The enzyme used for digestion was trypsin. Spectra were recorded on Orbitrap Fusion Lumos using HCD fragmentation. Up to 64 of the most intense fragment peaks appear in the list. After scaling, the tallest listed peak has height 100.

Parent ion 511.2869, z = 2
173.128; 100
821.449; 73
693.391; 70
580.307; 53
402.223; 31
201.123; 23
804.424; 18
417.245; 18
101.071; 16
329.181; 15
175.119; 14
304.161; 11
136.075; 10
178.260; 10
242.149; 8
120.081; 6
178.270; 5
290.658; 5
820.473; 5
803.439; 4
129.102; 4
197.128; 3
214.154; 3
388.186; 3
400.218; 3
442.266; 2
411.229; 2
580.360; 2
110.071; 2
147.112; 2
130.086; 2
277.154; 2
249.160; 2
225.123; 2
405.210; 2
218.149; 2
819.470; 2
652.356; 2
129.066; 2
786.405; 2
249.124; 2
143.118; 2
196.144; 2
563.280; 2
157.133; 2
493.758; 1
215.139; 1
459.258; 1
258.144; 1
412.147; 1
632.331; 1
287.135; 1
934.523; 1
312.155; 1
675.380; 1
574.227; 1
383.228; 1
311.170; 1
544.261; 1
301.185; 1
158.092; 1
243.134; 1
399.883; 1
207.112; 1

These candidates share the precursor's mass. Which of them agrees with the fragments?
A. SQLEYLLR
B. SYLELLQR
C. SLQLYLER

Option C.

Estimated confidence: 0.99
Fragment ions: Imm-Q (101.071), Imm-Y (136.075), y1-NH3 (158.092), a2 (173.128), y1 (175.119), b2 (201.123), int. LQ-CO (214.154), int. LE-CO (215.139), int. LE-H2O (225.123), int. LQ (242.149), int. LE (243.134), int. LY-CO (249.160), int. LY (277.154), y2-NH3 (287.135), y4++ (290.658), a3 (301.185), y2 (304.161), b3-H2O (311.170), b3-NH3 (312.155), b3 (329.181), y3-NH3 (400.218), y6-H2O++ (402.223), int. QLY (405.210), y6++ (411.229), y3 (417.245), b4 (442.266), y7-NH3++ (459.258), y4-NH3 (563.280), y4 (580.307), y5-H2O (675.380), y5 (693.391), y6-H2O (803.439), y6-NH3 (804.424), y6 (821.449)